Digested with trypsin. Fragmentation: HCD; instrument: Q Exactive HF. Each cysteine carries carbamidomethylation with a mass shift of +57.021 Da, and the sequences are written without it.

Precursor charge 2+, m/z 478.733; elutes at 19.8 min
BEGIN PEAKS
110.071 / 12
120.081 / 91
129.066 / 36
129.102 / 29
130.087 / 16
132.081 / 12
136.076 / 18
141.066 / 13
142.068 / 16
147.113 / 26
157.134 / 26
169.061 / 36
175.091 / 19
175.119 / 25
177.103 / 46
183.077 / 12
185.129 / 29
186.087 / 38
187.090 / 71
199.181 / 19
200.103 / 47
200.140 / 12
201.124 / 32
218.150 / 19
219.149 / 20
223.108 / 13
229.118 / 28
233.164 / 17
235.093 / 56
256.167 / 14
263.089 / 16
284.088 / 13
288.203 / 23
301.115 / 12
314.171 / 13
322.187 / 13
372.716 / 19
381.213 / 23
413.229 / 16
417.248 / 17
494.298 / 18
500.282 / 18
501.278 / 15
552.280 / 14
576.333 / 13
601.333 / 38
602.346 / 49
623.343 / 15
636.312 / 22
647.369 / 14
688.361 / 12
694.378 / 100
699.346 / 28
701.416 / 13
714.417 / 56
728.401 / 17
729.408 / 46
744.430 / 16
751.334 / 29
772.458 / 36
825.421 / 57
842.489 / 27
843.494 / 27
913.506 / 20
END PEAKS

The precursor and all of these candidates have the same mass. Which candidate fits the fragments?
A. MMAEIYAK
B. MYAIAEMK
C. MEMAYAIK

Option: A; peptide: MMAEIYAK. The b and y ion matches total 8 for A, 2 for B and 3 for C.

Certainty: confident, 99%
Peak labels:
129.102 y1-H2O
130.087 y1-NH3
136.076 Imm-Y
147.113 y1
200.140 y2-H2O
201.124 y2-NH3
218.150 y2
235.093 a2
263.089 b2
314.171 internal AEI
381.213 y3
494.298 y4
623.343 y5
694.378 y6
825.421 y7
Likely also present: LAAVGVVAEK [z=2] - b2 185.129, b3 256.167, y7 701.416, y8 772.458, y9 843.494